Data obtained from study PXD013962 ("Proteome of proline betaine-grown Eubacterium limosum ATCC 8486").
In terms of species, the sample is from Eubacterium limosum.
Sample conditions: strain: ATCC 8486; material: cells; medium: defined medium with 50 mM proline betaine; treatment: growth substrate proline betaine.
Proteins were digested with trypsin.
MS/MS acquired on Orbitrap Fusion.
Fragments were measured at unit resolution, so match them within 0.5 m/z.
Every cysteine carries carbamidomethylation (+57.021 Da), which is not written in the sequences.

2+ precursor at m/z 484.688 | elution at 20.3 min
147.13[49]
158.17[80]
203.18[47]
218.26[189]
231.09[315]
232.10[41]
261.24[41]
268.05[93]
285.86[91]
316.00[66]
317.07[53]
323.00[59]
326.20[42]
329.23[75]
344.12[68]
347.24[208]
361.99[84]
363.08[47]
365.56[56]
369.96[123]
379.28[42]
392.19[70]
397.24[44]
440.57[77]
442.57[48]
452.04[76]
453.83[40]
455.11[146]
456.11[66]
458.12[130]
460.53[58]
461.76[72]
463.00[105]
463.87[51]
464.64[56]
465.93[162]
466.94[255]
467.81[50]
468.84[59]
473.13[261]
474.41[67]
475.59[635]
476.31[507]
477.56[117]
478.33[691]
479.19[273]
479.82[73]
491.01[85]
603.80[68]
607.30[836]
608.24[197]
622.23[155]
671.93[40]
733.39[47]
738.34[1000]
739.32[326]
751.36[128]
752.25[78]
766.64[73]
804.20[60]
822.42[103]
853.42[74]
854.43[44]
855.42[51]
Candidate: N(+0.98)DMEMEAK
Estimated probability: 99%
Elemental formula: C37H61N9O17S2
Monoisotopic mass: 967.3627 Da
Explained intensity: 63%
Cleavages seen: 7 of 7
Explained peaks:
147.13[49] y1+
158.17[80] ?
203.18[47] a2+
218.26[189] y2+
231.09[315] b2+
232.10[41] ?
261.24[41] ?
268.05[93] ?
285.86[91] ?
316.00[66] ?
317.07[53] ?
323.00[59] ?
326.20[42] ?
329.23[75] y3-H2O+
344.12[68] b3-H2O+
347.24[208] y3+
361.99[84] ?
363.08[47] ?
365.56[56] ?
369.96[123] y6++
379.28[42] ?
392.19[70] ?
397.24[44] ?
440.57[77] ?
442.57[48] ?
452.04[76] ?
453.83[40] ?
455.11[146] ?
456.11[66] ?
458.12[130] ?
460.53[58] ?
461.76[72] ?
463.00[105] ?
463.87[51] ?
464.64[56] ?
465.93[162] ?
466.94[255] ?
467.81[50] ?
468.84[59] ?
473.13[261] b4-H2O+
474.41[67] ?
475.59[635] precursor-H2O++
476.31[507] ?
477.56[117] ?
478.33[691] y4+
479.19[273] y4+ isotope
479.82[73] ?
491.01[85] ?
603.80[68] ?
607.30[836] y5+
608.24[197] y5+ isotope
622.23[155] b5+
671.93[40] ?
733.39[47] ?
738.34[1000] y6+
739.32[326] y6+ isotope
751.36[128] b6+
752.25[78] b6+ isotope
766.64[73] ?
804.20[60] b7-H2O+
822.42[103] b7+
853.42[74] y7+
854.43[44] y7+ isotope
855.42[51] ?